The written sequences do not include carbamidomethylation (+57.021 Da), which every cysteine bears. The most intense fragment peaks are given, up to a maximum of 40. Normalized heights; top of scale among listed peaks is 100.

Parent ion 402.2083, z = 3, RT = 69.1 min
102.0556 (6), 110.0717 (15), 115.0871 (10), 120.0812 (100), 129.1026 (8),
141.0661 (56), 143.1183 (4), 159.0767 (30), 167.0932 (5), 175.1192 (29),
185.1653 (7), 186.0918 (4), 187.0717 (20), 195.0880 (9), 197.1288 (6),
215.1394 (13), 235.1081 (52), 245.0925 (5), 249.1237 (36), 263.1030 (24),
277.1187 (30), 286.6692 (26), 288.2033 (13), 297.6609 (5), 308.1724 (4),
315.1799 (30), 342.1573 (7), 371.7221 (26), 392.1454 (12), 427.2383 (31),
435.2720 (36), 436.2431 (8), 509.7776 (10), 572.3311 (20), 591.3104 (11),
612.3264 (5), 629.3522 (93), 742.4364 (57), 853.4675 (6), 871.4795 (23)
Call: ADFEIGHFLR (prob. 0.99)
Mods: none
Molecular formula: C56H81N15O15
Calculated monoisotopic mass: 1203.6037 Da
Precursor mass error: -0.5 ppm
Bonds covered: 8 of 9
Protein match: Nucleosome assembly protein 1-like 1 (NAP1L1, P55209)
Organism: Homo sapiens
Order taken from the database: A1-D2
Labelled peaks: 175.1192 is y1 | 288.2033 is y2 | 435.2720 is y3 | 572.3311 is y4 | 286.6692 is y4++ | 629.3522 is y5 | 315.1799 is y5++ | 742.4364 is y6 | 371.7221 is y6++ | 871.4795 is y7 | 436.2431 is y7++ | 509.7776 is y8++ | 187.0717 is b2 | 612.3264 is y5-NH3 | 853.4675 is y7-H2O | 427.2383 is y7-H2O++ | 159.0767 is a2 | 167.0932 is int. GH-CO | 195.0880 is int. GH | 235.1081 is int. DF-CO | 249.1237 is int. FE-CO | 263.1030 is int. DF | 277.1187 is int. FE | 308.1724 is int. IGH | 342.1573 is int. GHF | 392.1454 is int. DFE | 102.0556 is immonium E | 110.0717 is immonium H | 120.0812 is immonium F

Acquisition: The material is from Homo sapiens. Recorded for this sample: material: kidney tissue; method: LC-MS/MS, Q Exactive HF. Fragment ions were generated by HCD.